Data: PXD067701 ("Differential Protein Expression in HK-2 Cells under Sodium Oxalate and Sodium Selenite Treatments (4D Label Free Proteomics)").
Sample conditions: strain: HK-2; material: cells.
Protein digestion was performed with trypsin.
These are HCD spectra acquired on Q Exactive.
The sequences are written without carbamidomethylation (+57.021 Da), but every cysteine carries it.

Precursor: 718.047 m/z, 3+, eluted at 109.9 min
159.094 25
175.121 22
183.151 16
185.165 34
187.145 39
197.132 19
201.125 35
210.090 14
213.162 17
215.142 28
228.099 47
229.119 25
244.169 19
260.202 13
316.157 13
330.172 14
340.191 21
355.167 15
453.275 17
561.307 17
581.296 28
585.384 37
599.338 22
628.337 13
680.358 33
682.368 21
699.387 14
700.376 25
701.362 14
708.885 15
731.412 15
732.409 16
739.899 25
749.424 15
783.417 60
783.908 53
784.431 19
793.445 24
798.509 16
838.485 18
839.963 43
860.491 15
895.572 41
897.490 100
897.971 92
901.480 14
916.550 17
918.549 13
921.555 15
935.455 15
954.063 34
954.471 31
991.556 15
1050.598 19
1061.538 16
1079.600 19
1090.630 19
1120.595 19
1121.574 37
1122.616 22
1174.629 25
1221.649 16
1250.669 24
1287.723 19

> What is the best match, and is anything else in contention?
{"GSTLDLSDLEAEKLVMFQR": 0.99}

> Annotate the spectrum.
y1 175.121 | b3-H2O 228.099 | y9²⁺ 561.307 | y4 581.296 | y5 680.358 | y11²⁺ 682.368 | y12²⁺ 739.899 | y13²⁺ 783.417 | y6 793.445 | y14²⁺ 839.963 | y7 921.555 | y8 1050.598 | y10 1250.669

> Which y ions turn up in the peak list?
y1, y4, y5, y6, y7, y8, y9, y10, y11, y12, y13 and y14.

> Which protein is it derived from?
Stearoyl-CoA desaturase (SCD, O00767), residues 197 to 215.